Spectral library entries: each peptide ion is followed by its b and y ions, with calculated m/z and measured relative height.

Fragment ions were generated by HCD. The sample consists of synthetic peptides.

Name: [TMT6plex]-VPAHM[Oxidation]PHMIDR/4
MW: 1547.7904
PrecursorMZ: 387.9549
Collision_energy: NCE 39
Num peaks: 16
175.119 48 y1
290.146 13 y2
317.697 22 b4(2+)
329.239 100 b1
336.168 19 y5(2+)
384.695 8 y6(2+)
391.215 6 b5(2+)
403.230 35 y3
426.291 8 b2
497.328 50 b3
508.271 1 b7(2+)
534.270 41 y4
634.387 8 b4
671.329 10 y5
768.382 19 y6
781.423 3 b5

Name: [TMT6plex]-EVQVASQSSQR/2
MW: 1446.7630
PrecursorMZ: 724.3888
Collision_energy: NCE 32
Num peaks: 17
175.119 29 y1
359.213 50 b1
458.281 32 b2
477.242 5 y4
586.340 46 b3
685.408 44 b4
692.332 100 y6
756.445 43 b5
763.369 39 y7
843.477 27 b6
862.438 33 y8
971.536 20 b7
990.496 54 y9
1058.568 15 b8
1089.565 59 y10
1145.600 10 b9
1273.659 17 b10

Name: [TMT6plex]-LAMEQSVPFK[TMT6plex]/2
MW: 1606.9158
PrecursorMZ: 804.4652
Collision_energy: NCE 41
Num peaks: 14
343.254 54 b1
376.276 53 y1
414.291 51 b2
523.344 13 y2
545.332 27 b3
620.397 100 y3
674.374 36 b4
719.465 6 y4
802.433 33 b5
806.497 6 y5
889.465 37 b6
988.534 8 b7
1063.599 1 y7
1265.676 2 y9

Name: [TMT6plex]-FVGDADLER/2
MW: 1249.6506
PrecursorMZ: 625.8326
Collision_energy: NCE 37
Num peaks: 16
175.119 79 y1
304.162 4 y2
377.239 29 b1
417.246 68 y3
476.307 14 b2
532.273 4 y4
533.328 6 b3
603.310 53 y5
648.355 53 b4
718.337 2 y6
719.393 10 b5
775.358 15 y7
834.419 100 b6
874.427 24 y8
947.504 14 b7
1076.546 23 b8

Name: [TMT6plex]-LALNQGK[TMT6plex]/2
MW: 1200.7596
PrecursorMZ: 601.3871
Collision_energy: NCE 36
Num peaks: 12
343.254 100 b1
376.276 20 y1
414.291 38 b2
433.297 42 y2
527.375 23 b3
561.356 14 y3
641.418 13 b4
675.399 31 y4
769.477 14 b5
788.483 24 y5
826.498 3 b6
859.520 89 y6

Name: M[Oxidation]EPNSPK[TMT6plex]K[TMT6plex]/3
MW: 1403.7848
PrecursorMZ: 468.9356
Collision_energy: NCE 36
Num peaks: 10
277.085 8 b2
367.270 4 y2(2+)
376.276 15 y1
415.797 39 y3(2+)
459.313 29 y4(2+)
516.334 35 y5(2+)
564.861 100 y6(2+)
629.382 3 y7(2+)
830.586 3 y3
917.618 2 y4